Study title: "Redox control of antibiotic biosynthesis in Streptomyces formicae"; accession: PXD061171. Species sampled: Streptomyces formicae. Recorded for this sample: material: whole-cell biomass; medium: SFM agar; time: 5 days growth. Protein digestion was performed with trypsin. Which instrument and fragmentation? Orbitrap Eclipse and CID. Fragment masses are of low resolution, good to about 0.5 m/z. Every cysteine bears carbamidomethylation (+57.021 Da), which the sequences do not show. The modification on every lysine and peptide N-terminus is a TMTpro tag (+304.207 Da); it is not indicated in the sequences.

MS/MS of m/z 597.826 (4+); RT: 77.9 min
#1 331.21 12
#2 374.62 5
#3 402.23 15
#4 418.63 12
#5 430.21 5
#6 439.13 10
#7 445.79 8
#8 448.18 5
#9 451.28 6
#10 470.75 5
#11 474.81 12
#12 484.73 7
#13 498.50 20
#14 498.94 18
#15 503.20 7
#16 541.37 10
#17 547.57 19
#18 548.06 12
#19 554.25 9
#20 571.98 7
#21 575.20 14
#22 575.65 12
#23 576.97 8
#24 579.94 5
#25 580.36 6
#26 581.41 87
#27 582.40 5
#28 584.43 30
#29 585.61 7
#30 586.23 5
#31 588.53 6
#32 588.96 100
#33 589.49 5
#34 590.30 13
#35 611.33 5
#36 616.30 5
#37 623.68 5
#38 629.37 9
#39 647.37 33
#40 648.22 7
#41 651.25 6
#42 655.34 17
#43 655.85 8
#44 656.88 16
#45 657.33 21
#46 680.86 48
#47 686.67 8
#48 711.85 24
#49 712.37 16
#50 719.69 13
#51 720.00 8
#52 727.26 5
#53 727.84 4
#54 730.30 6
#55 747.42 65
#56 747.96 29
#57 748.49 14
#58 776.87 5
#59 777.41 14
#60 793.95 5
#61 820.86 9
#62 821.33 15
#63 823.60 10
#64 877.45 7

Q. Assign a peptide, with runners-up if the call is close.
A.
1. ALGTHPDVDVIAFTGSTAVGR [99%]

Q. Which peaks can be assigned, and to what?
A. 331.21 = y3, 402.23 = y4, 448.18 = y9²⁺, 498.94 = b7²⁺, 503.20 = y5, 590.30 = y6, 629.37 = b4-H2O or y7-H2O, 647.37 = y7 or b4, 655.34 = b10²⁺, 711.85 = b11²⁺, 747.42 = b12²⁺, 820.86 = b13²⁺, 877.45 = y9-H2O

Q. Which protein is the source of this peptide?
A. Aldehyde dehydrogenase (KY5_2591, A0A291Q7D2), residues 237 to 257.

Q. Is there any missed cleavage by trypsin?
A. Zero.

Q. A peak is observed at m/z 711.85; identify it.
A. That's b11²⁺ at m/z 711.85, in other words the first 11 residues (ALGTHPDVDVI), charge 2+.